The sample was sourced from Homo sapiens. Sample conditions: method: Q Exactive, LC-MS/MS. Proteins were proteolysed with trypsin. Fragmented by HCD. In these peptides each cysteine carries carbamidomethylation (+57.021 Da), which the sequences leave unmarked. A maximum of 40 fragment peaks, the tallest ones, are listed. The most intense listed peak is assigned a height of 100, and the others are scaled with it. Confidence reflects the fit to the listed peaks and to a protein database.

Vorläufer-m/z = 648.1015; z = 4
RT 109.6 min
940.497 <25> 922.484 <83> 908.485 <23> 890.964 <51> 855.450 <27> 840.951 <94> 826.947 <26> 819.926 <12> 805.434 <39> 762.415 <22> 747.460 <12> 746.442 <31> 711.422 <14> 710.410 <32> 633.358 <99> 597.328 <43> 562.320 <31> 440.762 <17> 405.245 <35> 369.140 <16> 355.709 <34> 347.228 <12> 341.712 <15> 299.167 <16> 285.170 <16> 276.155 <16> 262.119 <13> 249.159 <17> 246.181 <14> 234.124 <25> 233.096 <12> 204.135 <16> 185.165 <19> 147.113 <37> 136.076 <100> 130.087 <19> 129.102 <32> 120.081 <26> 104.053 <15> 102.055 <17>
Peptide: FRHGVIVAADSRATAGAYIASQTVK
ID confidence: firm
Mods: none; Error: -2.1 ppm; Bonds covered: 14 of 24; Protein: Proteasome subunit beta type-5 (PSMB5, P28074); Observed mass: 2588.377 Da; Stretches of unproven order: F1-V5, S11-G16, S21-Q22
Interpreted peaks:
940.497 <25>[y19(2+)] 922.484 <83>[b18(2+)] 908.485 <23>[?] 890.964 <51>[y18(2+)] 855.450 <27>[y17(2+)] 840.951 <94>[b17(2+)] 826.947 <26>[?] 819.926 <12>[y16(2+)] 805.434 <39>[b16(2+)] 762.415 <22>[y15(2+)] 747.460 <12>[?] 746.442 <31>[y7] 711.422 <14>[?] 710.410 <32>[b6] 633.358 <99>[y6] 597.328 <43>[b5] 562.320 <31>[y5] 440.762 <17>[b8(2+)] 405.245 <35>[b7(2+)] 369.140 <16>[?] 355.709 <34>[b6(2+)] 347.228 <12>[y3] 341.712 <15>[?] 299.167 <16>[b5(2+)] 285.170 <16>[?] 276.155 <16>[?] 262.119 <13>[?] 249.159 <17>[?] 246.181 <14>[y2] 234.124 <25>[?] 233.096 <12>[?] 204.135 <16>[?] 185.165 <19>[?] 147.113 <37>[y1] 136.076 <100>[immonium Y] 130.087 <19>[y1-17] 129.102 <32>[y1-18] 120.081 <26>[immonium F] 104.053 <15>[?] 102.055 <17>[?]